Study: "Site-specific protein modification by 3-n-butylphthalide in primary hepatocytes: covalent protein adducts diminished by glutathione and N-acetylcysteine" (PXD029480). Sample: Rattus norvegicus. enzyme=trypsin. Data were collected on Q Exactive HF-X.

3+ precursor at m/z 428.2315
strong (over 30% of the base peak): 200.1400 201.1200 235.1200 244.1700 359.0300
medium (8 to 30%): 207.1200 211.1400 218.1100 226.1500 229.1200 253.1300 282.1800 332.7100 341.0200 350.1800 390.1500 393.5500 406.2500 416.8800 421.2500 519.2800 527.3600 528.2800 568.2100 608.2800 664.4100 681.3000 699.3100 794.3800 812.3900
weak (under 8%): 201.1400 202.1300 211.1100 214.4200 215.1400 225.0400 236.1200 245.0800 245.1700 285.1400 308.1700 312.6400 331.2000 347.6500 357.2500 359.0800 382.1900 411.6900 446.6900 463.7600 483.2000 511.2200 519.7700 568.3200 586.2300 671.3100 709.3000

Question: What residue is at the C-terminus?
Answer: Lysine, K.

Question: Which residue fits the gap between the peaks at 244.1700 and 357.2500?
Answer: Gap of 113.0800 observed, consistent with residue mass 113.0841 for leucine or isoleucine (L/I).

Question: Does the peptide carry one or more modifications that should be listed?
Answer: No.

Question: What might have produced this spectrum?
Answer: NIEDFHGLLPK
Certainty: 99%

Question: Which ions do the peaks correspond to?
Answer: y2 = 244.1700; y3 = 357.2500; y5 = 527.3600; y6 = 664.4100; y6(2+) = 332.7100; y7(2+) = 406.2500; y8(2+) = 463.7600; y9(2+) = 528.2800; y9-H2O(2+) = 519.2800; y9-NH3(2+) = 519.7700; b2-NH3 = 211.1100; a2 = 200.1400; int HGL = 308.1700

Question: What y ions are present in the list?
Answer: y2, y3, y5, y6, y7, y8 and y9.

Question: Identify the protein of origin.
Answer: Matrin-3 (Matr3, P43244), residues 277 to 287; it is shared, with other genes numbering 1.